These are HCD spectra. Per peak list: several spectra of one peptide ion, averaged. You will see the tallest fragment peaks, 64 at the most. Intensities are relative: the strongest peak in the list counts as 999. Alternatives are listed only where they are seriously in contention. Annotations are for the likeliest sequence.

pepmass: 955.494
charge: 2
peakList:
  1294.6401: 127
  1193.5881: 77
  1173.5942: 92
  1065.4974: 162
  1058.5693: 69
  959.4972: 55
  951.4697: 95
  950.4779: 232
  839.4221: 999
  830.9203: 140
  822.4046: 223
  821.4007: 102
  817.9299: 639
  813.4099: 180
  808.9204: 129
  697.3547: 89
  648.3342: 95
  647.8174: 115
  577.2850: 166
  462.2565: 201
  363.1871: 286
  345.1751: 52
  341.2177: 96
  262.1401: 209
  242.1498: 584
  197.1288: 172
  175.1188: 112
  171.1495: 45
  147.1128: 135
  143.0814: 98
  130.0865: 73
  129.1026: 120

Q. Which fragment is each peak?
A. 147.1128 is y1 +K, 262.1401 is y2 +D, 363.1871 is y3 +T, 462.2565 is y4 +V, 577.2850 is y5 +D, 813.4099 is y7 +HV, 950.4779 is y8 +H, 1065.4974 is y9 +D, 1193.5881 is y10 +K, 1294.6401 is y11 +T, 647.8174 is y11²⁺, 697.3547 is y12²⁺ +V, 817.9299 is y15²⁺ +AAV, 129.1026 is y1-H2O, 130.0865 is y1-NH3, 345.1751 is y3-H2O, 808.9204 is y15-H2O²⁺, 143.0814 is internal AA, 242.1498 is internal AAV, 341.2177 is internal AAVV, 951.4697 is y8 M+1

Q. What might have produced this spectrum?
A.
- M[Oxidation]KAAVVTKDHHVDVTDK (confidence 99%)

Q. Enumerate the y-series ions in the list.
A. y1, y2, y3, y4, y5, y7, y8, y9, y10, y11, y12 and y15.

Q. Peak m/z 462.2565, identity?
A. That's y4 at m/z 462.2565, in other words the last 4 residues (VTDK), charge 1+.